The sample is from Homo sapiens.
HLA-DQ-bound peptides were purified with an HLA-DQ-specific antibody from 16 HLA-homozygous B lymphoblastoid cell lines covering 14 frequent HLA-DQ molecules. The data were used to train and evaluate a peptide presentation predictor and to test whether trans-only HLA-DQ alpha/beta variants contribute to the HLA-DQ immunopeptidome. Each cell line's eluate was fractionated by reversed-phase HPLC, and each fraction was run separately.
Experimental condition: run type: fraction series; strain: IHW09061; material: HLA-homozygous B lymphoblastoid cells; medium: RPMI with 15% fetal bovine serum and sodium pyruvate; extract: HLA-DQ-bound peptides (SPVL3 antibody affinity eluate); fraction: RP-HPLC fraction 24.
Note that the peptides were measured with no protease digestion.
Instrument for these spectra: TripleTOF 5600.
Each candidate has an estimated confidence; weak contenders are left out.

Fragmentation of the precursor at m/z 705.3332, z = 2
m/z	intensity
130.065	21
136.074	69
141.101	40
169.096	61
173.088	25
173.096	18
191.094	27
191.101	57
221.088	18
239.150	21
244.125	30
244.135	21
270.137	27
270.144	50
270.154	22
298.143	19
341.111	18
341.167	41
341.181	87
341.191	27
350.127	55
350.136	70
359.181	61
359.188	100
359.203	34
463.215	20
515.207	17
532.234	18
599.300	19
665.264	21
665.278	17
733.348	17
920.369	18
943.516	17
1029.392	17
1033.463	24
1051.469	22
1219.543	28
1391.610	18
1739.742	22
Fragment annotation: 191.101 -> y2 +TA, 359.188 -> y4 +PA, 221.088 -> b2 +YG, 350.136 -> b3 +E, 463.215 -> b4 +L, 665.278 -> b6 +SD, 1051.469 -> b9 +WSL, 1219.543 -> b11 +PA, 173.088 -> y2-H2O, 244.125 -> y3-H2O, 341.181 -> y4-H2O, 532.234 -> b5-H2O, 920.369 -> b8-H2O, 1033.463 -> b9-H2O, 141.101 -> internal PA-CO, 169.096 -> internal PA, 270.144 -> internal PAT, 136.074 -> immonium Y
Match: YGELSDWSLPATA (confidence 0.99)
Mods: none
Formula: C64H92N14O22
Theoretical neutral mass: 1408.6511 Da
Mass error: +0.6 ppm
Bond coverage: 6 of 12
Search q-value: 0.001
Source protein: Interleukin-27 subunit beta (EBI3, Q14213)
Position in protein: 211-223
Residues whose order the peaks leave open: Y1-G2, S5-D6, W7-L9, P10-A11, T12-A13